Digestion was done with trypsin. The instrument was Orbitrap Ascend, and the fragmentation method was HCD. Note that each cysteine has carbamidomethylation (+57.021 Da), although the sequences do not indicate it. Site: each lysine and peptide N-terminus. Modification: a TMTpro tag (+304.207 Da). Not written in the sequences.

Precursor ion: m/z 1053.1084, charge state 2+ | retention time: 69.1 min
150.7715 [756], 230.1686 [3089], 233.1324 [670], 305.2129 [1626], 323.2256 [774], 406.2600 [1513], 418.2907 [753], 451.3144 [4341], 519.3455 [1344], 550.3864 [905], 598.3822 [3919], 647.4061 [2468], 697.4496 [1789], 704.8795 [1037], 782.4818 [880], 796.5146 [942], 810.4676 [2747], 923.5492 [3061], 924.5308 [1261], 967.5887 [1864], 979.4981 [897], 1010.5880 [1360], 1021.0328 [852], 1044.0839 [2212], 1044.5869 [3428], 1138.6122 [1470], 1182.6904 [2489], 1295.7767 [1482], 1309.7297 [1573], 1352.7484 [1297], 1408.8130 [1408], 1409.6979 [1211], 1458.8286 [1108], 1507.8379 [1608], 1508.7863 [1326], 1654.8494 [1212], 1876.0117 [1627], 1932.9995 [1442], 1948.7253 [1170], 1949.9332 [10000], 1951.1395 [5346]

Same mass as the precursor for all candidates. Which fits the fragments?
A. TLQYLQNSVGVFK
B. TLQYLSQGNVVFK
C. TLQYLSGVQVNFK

Candidate B: TLQYLSQGNVVFK. How many b and y ions does each candidate match? 12 for A, 16 for B and 12 for C.

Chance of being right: 99%
Annotated peaks:
ion	m/z
cleaved tag	305.2129
b1	406.2600
y1	451.3144
b2	519.3455
y2	598.3822
b3	647.4061
y3	697.4496
y4	796.5146
b4	810.4676
b5	923.5492
y6	967.5887
b6	1010.5880
precursor-NH3++	1044.5869
y8	1182.6904
y9	1295.7767
b9	1309.7297
y10	1458.8286
b11	1507.8379